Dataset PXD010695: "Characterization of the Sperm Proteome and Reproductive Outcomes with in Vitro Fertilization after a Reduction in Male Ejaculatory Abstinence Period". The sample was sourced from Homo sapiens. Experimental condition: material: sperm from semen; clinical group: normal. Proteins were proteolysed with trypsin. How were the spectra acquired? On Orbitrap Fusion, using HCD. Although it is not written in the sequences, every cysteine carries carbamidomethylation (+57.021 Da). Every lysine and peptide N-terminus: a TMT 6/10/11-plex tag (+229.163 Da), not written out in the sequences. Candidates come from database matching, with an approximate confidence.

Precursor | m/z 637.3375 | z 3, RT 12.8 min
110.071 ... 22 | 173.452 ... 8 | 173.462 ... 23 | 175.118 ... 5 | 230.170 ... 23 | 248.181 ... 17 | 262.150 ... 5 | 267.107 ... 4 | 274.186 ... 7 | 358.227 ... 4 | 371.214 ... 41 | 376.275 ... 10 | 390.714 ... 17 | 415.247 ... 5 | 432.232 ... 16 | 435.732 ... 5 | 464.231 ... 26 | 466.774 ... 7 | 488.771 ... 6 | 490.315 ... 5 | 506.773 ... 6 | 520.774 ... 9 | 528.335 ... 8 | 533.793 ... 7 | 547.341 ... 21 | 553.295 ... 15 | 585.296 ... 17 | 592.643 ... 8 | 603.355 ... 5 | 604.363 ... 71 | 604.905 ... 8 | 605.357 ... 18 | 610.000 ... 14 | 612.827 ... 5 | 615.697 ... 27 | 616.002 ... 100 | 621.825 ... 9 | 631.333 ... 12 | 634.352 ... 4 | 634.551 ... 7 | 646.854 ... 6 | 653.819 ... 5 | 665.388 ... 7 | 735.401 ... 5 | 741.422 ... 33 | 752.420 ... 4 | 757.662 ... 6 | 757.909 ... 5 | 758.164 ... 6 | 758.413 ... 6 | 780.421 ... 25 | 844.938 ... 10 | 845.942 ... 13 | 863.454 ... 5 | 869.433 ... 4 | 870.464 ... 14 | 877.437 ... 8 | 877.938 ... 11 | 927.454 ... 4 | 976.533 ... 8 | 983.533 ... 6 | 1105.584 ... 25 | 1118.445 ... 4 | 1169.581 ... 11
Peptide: QGIHDM(+15.99)LEHGGNK (high, 99%)
Calculated mass: 1908.9882 Da
Explained intensity: 63%
Species: Homo sapiens
Measured neutral mass: 1908.991 Da
Residues the ladder does not order: none
Identified fragments:
110.071: immonium H
230.170: whole tag
267.107: int. EH
358.227: b1
371.214: y5++
376.275: y1
390.714: b5++
415.247: b2
435.732: y6++
464.231: b6++
490.315: y2
520.774: b7++
528.335: b3
547.341: y3
585.296: b8++
604.363: y4
616.002: precursor-CH4SO+++
631.333: precursor-H2O+++
653.819: b9++
665.388: b4
741.422: y5
752.420: a5
780.421: b5
863.454: b6-CH4SO
870.464: y6
927.454: b6
983.533: y7
1105.584: b8-CH4SO
1169.581: b8